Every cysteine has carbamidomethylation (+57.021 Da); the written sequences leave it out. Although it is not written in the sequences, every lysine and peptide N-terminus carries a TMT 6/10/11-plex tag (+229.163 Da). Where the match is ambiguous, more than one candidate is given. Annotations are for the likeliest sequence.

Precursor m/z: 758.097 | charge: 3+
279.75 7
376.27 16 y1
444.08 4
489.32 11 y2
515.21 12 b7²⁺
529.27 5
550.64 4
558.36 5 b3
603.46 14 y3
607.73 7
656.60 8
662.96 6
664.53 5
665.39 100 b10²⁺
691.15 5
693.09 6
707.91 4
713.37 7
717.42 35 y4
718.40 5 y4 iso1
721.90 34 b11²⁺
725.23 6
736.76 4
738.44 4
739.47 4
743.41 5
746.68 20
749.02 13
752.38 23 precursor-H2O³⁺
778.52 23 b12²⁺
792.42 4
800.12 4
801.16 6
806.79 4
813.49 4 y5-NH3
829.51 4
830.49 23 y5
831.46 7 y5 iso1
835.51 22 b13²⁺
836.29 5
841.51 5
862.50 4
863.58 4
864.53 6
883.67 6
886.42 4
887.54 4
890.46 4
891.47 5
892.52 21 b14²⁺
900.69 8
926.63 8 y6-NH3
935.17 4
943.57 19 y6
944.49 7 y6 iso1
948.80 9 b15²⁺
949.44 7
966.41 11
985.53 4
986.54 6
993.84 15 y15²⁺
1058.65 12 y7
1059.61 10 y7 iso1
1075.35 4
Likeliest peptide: GRDTLQEANDILNNLK (99%)
PTMs: only the fixed ones | Molecular formula: C91[13C]8H168N26[15N]2O32 | Calculated mass: 2271.2589 Da | Matched intensity: 65% | Bonds covered: 10 of 15 | Protein match: Laminin subunit gamma-1 (LAMC1, P11047) | Protein positions: 1356-1371 | Measured neutral mass: 2271.269 Da | Order not shown by the fragments: R2-D3, T4-E7, A8-N9

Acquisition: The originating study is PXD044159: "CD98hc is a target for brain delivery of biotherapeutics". The sample originates from Homo sapiens. The protease here was trypsin. Spectra were acquired by CID fragmentation; the instrument was Orbitrap Fusion. Low-resolution MS/MS; allow 0.5 m/z on fragment masses.